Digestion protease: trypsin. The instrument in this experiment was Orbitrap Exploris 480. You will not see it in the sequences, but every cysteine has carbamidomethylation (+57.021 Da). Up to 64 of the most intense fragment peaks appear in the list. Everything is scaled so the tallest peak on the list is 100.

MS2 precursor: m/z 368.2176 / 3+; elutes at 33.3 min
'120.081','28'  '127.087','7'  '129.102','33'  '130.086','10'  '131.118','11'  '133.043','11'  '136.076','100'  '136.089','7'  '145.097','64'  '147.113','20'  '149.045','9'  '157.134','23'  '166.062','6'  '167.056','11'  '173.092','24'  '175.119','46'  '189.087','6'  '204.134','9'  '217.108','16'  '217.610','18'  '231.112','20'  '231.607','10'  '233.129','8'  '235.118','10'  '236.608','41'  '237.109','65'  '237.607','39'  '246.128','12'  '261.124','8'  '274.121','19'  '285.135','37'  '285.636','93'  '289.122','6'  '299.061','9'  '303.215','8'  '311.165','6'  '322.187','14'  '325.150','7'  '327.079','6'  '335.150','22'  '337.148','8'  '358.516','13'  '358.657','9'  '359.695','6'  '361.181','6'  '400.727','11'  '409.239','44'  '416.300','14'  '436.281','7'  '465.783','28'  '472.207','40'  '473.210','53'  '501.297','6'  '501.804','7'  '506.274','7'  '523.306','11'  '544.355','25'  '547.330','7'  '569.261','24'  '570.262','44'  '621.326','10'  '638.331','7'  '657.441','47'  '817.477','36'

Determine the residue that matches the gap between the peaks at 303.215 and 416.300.
Measured gap 113.085 versus residue mass 113.084: a match to leucine or isoleucine (L/I).

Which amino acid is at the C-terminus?
R (arginine).

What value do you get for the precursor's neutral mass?
By the relation M = (m/z − 1.00728) × 3, M is 1101.631 Da.

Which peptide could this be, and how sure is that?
{"TALCLQIKR": "99%"}

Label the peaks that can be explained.
- y1 +R, 175.119
- y2 +K, 303.215
- y3 +I, 416.300
- y4 +Q, 544.355
- y5 +L, 657.441
- y6 +C, 817.477
- y6^2, 409.239
- y7^2 +L, 465.783
- y8^2 +A, 501.297
- b2 +TA, 173.092
- y6-NH3^2, 400.727
- a2, 145.097
- imm(C(cam)), 133.043
- y8^2 13C, 501.804

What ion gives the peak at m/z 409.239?
The annotation at m/z 409.239 is y6^2, which stands for the last 6 residues (CLQIKR), charge 2+.

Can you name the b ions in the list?
b2.

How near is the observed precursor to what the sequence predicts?
The m/z should be 368.2182 in theory, so the error is -1.7 ppm.

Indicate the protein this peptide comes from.
Macrophage stimulating 1 (mst1, A0A8P4K5J9), residues 410 to 418.